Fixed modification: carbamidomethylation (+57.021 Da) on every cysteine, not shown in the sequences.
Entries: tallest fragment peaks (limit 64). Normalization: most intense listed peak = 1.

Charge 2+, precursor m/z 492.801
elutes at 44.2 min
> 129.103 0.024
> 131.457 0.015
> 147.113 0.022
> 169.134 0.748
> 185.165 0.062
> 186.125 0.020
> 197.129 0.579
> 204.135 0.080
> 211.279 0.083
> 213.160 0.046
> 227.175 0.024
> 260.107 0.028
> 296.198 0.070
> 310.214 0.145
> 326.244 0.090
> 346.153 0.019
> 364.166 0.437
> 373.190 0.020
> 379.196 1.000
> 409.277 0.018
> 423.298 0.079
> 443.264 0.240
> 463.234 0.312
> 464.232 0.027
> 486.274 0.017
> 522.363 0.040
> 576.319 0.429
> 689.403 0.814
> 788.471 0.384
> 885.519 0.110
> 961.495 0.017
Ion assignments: y1 = 147.11, y2 = 204.14, y3 = 364.17, y4 = 463.23, y5 = 576.32, y6 = 689.40, y7 = 788.47, y8 = 885.52, y8^2 = 443.26, b2 = 197.13, b3 = 296.20, b5 = 522.36, y1-18 = 129.10, y2-18 = 186.13, y3-18 = 346.15, a2 = 169.13, int VI-28 = 185.17, int VI = 213.16, int IL = 227.18, int VC = 260.11, int PVI = 310.21, int VIL = 326.24, int LVC = 373.19, int PVIL = 423.30, int ILVC = 486.27
Match: VPVILVCGK, near certain
Modified residues: only the fixed ones
Matched intensity: 81%
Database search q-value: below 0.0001
Protein: Threonine--tRNA ligase (thrS, Q57D65)
Residues: 604-612
Neutral mass: 983.587 Da

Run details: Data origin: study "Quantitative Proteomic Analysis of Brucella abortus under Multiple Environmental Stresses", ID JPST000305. Sampled organism(s): Brucella abortus. Sample conditions: strain: 104-M; material: cells. The proteins underwent trypsin digestion. Measurements were performed with Q Exactive as the instrument.